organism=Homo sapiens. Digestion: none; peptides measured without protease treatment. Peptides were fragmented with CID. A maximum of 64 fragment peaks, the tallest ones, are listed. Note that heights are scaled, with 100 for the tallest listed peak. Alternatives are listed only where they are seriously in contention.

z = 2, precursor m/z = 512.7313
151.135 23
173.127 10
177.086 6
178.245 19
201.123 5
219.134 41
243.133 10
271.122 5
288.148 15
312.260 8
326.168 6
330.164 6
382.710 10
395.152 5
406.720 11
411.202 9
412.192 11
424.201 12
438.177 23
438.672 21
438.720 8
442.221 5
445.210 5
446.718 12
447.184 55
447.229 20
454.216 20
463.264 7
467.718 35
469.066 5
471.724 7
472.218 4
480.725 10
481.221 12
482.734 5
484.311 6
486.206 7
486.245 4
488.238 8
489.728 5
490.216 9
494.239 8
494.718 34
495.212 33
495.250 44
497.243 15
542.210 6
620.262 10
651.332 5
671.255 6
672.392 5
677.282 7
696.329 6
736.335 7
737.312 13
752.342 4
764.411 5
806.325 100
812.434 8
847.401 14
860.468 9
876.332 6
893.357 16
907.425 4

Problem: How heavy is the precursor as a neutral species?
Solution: 1023.448 Da, found by subtracting 1.00728 from the m/z and multiplying the difference by 2.

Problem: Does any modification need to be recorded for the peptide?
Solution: Yes, namely oxidation on M4.

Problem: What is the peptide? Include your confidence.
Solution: MRAM[+15.9949]NGESL (prob. 0.99)

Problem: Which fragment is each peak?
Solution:
- y2-H2O, 201.123
- y2, 219.134
- b2-NH3, 271.122
- b2, 288.148
- y3-H2O, 330.164
- b7-NH3 2+, 395.152
- b8-H2O 2+, 438.177
- b8-NH3 2+, 438.672
- b4-CH4SO, 442.221
- b8 2+, 447.184
- b5, 620.262
- b6, 677.282
- y7, 737.312
- b7, 806.325
- b8-NH3, 876.332
- b8, 893.357